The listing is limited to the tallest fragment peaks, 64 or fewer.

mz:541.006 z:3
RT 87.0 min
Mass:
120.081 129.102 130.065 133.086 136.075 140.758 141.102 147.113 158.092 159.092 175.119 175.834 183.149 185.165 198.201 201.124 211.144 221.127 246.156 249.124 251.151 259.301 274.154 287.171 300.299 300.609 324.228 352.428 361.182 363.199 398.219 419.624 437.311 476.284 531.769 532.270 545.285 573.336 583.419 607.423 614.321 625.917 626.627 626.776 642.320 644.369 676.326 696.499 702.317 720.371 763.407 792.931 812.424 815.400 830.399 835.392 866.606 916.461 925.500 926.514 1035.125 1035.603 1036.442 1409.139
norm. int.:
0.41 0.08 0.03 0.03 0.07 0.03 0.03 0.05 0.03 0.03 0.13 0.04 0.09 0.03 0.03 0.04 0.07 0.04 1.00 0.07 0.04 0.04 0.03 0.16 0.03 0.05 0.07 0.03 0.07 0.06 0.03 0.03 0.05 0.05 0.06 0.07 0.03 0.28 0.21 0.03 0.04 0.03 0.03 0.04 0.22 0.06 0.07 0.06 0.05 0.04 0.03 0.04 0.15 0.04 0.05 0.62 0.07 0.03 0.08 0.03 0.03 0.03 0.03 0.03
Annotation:
ion	m/z
y1-H2O	129.102
y1	147.113
y5	583.419
a5	614.321
b5	642.320
y6	696.499
b7	812.424
y8	866.606
b8	925.500
Best candidate: ERLNELGLLPLLLK
How sure: 90%
Mods: none | Formula: C75H133N19O20 | Calculated mass: 1619.9974 Da | Backbone bonds with an ion: 6 of 13 | Protein match: Single-strand selective monofunctional uracil DNA glycosylase (SMUG1, Q53HV7) | Location: 257-270 | Taxon: Homo sapiens | Observed mass: 1619.996 Da | Residues whose order the peaks leave open: E1-E5, P10-L13

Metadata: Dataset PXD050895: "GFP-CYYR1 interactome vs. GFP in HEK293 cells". Derived from Homo sapiens. Recorded for this sample: strain: HEK293; material: cell lysate; extract: GFP-Trap affinity pull-down. Proteins were proteolysed with trypsin. Peptides were fragmented with HCD and the spectra were recorded on Q Exactive HF-X.